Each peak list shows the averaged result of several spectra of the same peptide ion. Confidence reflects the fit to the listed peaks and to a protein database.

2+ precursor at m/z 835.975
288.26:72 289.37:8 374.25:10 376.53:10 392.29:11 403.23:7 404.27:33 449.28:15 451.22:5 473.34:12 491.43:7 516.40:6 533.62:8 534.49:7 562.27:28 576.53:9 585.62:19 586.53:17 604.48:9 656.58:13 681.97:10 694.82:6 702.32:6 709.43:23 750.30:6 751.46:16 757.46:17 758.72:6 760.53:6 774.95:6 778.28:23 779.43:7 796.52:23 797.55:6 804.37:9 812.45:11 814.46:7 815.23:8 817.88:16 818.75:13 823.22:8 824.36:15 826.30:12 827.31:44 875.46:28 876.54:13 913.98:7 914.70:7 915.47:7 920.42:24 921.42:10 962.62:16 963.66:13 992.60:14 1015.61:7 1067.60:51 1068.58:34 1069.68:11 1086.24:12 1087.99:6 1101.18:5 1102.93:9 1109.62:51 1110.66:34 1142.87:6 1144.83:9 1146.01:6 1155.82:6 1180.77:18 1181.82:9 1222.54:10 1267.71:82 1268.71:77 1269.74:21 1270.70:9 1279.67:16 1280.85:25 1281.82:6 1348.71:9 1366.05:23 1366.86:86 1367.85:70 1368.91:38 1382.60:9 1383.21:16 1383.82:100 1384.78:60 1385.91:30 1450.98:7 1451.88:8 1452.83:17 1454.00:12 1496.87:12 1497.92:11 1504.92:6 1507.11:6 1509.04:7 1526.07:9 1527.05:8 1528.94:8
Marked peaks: [(288.26, "y2 +LR"), (403.23, "y3 +D"), (516.40, "y4 +I"), (962.62, "y8"), (1109.62, "y9 +F"), (1222.54, "y10 +I"), (1279.67, "y11 +G"), (392.29, "b1 +(itraq8)-S"), (449.28, "b2 +G"), (562.27, "b3 +I"), (709.43, "b4 +F"), (796.52, "b5 +S"), (992.60, "b7 +PV"), (1155.82, "b8 +Y"), (1383.82, "b10 +ID"), (1496.87, "b11 +L"), (760.53, "y6-H2O"), (778.28, "y6 or b5-H2O"), (875.46, "y7 or b6-H2O"), (827.31, "prec-H2O++"), (797.55, "b5 iso1"), (1110.66, "y9 iso1"), (1384.78, "b10 iso1"), (1497.92, "b11 iso1")]
First choice: (itraq8)-SGIFSPVYIDLR
P(correct): 0.99
Close rivals: n/a
PTMs: an iTRAQ 8-plex tag on the N-terminus
Formula: C71[13C]7H123N18[15N]O21
Monoisotopic mass: 1669.9346 Da
Cleavages seen: 10 of 11
Order taken from the database: P6-V7

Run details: Origin (species): Arabidopsis thaliana. Fragmentation technique: CID. Fragments were measured at unit resolution, so match them within 0.5 m/z.